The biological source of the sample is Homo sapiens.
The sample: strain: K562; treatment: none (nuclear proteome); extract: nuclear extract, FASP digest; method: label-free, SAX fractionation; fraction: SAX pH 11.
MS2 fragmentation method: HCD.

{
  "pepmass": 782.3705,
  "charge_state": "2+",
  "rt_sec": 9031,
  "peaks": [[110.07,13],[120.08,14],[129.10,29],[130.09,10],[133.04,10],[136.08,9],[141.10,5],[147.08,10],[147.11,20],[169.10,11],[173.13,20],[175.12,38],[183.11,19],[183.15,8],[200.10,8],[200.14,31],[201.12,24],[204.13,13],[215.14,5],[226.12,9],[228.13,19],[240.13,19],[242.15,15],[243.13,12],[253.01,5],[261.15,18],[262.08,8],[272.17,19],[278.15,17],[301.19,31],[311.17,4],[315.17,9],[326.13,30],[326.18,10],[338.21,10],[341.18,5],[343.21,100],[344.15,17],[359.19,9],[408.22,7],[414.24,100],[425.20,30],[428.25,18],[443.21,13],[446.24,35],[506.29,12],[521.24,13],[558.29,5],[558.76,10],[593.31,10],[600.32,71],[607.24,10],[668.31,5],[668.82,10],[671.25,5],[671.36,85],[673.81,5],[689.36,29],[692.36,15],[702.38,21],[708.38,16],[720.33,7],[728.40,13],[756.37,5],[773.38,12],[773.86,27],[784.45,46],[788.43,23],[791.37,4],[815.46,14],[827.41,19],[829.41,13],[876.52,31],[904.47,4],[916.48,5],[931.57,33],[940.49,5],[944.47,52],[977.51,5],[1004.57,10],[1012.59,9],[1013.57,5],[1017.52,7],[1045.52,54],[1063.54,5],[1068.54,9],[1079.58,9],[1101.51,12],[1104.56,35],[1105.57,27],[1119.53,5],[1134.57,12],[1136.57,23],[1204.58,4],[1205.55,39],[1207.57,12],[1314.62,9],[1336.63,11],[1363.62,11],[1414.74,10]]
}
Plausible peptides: {"LSGTC(+57.02)TC(+57.02)LAWAPAR": "confident, 99%"}
Modifications: carbamidomethylation on C5 and carbamidomethylation on C7 | Chemical formula: C66H106N20O20S2 | Precursor mass error: -4.4 ppm | Intensity explained: 39% | Protein's organism: Homo sapiens | Neutral mass: 1562.726 Da
Annotation:
343.21  y3
414.24  y4
671.36  y6
600.32  y5
1045.52  y9
944.47  y8
1205.55  y10
175.12  y1
773.86  precursor-17^2+
201.12  b2
173.13  a2
240.13  b3-18
183.11  b2-18
169.10  int. AP
1363.62  y12
133.04  imm. C(cam)
326.18  y3-17
359.19  b4
262.08  int. TC(+57.02)
341.18  b4-18
141.10  int. AP-28